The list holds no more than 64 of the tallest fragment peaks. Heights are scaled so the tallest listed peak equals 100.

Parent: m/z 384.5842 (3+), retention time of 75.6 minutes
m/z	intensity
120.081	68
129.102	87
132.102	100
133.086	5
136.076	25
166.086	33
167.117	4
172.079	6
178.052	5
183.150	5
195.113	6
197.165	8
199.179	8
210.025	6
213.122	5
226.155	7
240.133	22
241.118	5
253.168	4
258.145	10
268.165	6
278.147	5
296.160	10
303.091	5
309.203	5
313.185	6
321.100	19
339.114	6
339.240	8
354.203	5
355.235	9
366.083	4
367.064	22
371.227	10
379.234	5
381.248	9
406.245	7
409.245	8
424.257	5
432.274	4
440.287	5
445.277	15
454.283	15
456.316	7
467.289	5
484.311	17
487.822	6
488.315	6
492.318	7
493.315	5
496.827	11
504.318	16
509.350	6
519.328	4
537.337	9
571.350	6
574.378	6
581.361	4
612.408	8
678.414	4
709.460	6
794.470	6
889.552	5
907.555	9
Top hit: KELIKPPTIL
Confidence: 99%
Molecular formula: C55H98N12O14
Calculated monoisotopic mass: 1150.7325 Da
Bonds covered: 7 of 9
Fragment assignments:
120.081	68	?
129.102	87	?
132.102	100	y1+
133.086	5	?
136.076	25	?
166.086	33	?
167.117	4	?
172.079	6	?
178.052	5	?
183.150	5	?
195.113	6	?
197.165	8	?
199.179	8	?
210.025	6	?
213.122	5	?
226.155	7	?
240.133	22	b2-H2O+
241.118	5	b2-NH3+
253.168	4	?
258.145	10	b2+
268.165	6	?
278.147	5	?
296.160	10	internal-PPT
303.091	5	?
309.203	5	?
313.185	6	?
321.100	19	?
339.114	6	?
339.240	8	internal-IKP
354.203	5	b3-NH3+
355.235	9	b6++
366.083	4	?
367.064	22	?
371.227	10	b3+
379.234	5	?
381.248	9	?
406.245	7	?
409.245	8	internal-PPTI
424.257	5	internal-KPPT
432.274	4	?
440.287	5	?
445.277	15	b8-H2O++
454.283	15	b8++
456.316	7	a4+
467.289	5	b4-NH3+
484.311	17	b4+
487.822	6	?
488.315	6	?
492.318	7	?
493.315	5	?
496.827	11	?
504.318	16	?
509.350	6	?
519.328	4	?
537.337	9	?
571.350	6	?
574.378	6	?
581.361	4	?
612.408	8	b5+
678.414	4	?
709.460	6	b6+
794.470	6	?
889.552	5	b8-H2O+
907.555	9	b8+

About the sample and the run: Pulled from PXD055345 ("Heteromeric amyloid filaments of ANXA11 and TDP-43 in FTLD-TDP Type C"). Sample from Homo sapiens. Conditions of this sample: material: prefrontal cortex, sarkosyl-insoluble filament extract; clinical group: FTLD-TDP type C; extract: sarkosyl-insoluble, chymotrypsin digest; fraction: 1. Proteolytic enzyme: chymotrypsin. Precursors were fragmented using HCD; instrument: Q Exactive Plus.